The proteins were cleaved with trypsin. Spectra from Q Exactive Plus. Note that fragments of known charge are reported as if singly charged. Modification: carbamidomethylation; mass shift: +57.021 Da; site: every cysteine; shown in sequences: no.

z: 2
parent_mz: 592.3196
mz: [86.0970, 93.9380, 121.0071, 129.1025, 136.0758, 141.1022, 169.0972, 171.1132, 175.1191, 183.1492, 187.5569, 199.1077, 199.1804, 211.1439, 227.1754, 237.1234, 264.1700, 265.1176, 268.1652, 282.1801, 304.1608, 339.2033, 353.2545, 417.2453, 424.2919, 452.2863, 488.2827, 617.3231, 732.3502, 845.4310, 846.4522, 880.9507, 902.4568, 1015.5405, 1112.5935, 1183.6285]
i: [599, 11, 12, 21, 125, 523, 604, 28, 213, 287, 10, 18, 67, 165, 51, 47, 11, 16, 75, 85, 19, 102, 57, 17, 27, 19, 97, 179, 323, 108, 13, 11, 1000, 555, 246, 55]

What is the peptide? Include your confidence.
APLGLDEAIER
Confidence: almost certain, 99%

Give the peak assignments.
y(8) 902.4568, b(2) 169.0972, immonium L/I 86.0970, y(9) 1015.5405, a(2) 141.1022, y(6) 732.3502, internal PL-CO 183.1492, y(10) 1112.5935, y(1) 175.1191, y(5) 617.3231, internal PL 211.1439, y(7) 845.4310, b(4) 339.2033, y(4) 488.2827, b(3) 282.1801, internal PLG 268.1652, p 1183.6285, internal LG 171.1132, a(5) 424.2919, y(2) 304.1608, b(5) 452.2863, y(3) 417.2453, b(3)-H2O 264.1700